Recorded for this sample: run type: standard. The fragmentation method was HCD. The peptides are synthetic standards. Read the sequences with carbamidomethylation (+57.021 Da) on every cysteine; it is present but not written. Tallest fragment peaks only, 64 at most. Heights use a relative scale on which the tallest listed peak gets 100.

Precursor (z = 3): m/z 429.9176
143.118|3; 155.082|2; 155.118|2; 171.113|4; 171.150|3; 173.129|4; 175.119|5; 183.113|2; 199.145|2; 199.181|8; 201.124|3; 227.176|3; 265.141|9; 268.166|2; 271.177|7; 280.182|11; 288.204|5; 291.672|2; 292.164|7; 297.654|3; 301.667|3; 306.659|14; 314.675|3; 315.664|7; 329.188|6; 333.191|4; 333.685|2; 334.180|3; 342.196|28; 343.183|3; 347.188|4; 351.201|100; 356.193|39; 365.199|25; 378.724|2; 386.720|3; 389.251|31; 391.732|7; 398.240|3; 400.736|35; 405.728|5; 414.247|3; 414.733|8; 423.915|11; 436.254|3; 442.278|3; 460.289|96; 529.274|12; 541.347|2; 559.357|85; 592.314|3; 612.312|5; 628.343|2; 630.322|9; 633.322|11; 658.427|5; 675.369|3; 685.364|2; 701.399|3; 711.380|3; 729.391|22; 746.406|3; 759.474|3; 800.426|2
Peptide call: RKEDTVVATLR
Chance of being right: 99%
Modified residues: none | Elemental formula: C54H98N18O18 | Theoretical neutral mass: 1286.7306 Da | Matched intensity: 63% | Observed mass: 1286.731 Da | Residues the ladder does not order: R1-E3
Interpreted peaks: internal VA-CO = 143.118, internal VA = 171.113, internal VV-CO = 171.150, internal TV-CO = 173.129, y1 = 175.119, internal TV-H2O = 183.113, internal VV = 199.145, internal TV = 201.124, b4^2+ = 265.141, y2-NH3 = 271.177, y5^2+ = 280.182, y2 = 288.204, b5-H2O^2+ = 306.659, b5^2+ = 315.664, b6-H2O^2+ = 356.193, b6^2+ = 365.199, y3 = 389.251, b7-H2O^2+ = 405.728, b3 = 414.247, b7^2+ = 414.733, prec-H2O^3+ = 423.915, y4-H2O = 442.278, y4 = 460.289, b4 = 529.274, y5-H2O = 541.347, y5 = 559.357, b5-H2O = 612.312, b5 = 630.322, y6 = 658.427, a6 = 701.399, b6-H2O = 711.380, b6 = 729.391, y7 = 759.474